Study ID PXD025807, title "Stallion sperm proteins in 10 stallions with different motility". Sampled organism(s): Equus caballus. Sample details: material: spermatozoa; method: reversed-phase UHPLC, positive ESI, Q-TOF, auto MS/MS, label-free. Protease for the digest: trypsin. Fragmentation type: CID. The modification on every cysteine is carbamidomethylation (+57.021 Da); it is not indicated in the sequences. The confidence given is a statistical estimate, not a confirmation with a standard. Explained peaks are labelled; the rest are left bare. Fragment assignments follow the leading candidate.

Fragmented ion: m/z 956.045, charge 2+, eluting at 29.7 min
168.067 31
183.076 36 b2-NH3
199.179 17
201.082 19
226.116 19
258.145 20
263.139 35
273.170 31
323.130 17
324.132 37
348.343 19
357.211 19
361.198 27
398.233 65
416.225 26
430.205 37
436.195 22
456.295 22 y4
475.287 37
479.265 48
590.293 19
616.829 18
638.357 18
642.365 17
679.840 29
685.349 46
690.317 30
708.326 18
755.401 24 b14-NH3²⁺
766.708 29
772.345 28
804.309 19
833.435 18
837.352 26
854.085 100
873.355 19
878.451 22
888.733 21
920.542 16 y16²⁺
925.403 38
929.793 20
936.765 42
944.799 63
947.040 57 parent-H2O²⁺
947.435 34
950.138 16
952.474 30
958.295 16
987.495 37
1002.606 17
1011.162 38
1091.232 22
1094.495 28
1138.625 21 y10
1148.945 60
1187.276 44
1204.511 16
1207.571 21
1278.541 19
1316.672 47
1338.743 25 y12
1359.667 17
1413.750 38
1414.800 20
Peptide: AQLFLTVHDAVLFALPR 0.90
Mods: none | Theoretical neutral mass: 1910.0778 Da | Intensity explained: 11% | Bonds covered: 4 of 16 | Taxon: Equus caballus | Residues the ladder does not order: Q2-L5, T6-V7, H8-F13, A14-R17